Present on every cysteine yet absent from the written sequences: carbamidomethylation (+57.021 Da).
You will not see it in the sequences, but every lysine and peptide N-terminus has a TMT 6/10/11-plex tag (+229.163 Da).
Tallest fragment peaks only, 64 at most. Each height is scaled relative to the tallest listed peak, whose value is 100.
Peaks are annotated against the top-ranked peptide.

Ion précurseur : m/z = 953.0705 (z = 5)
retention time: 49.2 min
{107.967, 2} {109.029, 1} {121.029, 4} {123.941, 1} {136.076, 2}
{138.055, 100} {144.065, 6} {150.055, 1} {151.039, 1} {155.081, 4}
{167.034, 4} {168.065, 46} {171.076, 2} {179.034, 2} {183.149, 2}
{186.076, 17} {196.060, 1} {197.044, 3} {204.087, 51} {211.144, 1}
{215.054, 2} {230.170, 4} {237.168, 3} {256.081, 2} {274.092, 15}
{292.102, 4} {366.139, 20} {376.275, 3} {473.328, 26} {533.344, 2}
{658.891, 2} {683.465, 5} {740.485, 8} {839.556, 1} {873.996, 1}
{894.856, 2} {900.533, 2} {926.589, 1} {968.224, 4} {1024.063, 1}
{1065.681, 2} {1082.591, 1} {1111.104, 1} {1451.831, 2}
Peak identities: none made
Leading candidate: none found
Observed mass: 4760.316 Da

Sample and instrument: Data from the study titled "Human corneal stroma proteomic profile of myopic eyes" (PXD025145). The sample originates from Homo sapiens. Sample conditions: run type: fraction series; material: corneal stroma tissue (surgical lenticule); clinical group: myopia; tmt channels: low myopia (3 pools) and high myopia (3 pools); fraction: fraction 11. Proteins were cut into peptides with trypsin. Instrument: Q Exactive; fragmentation: HCD.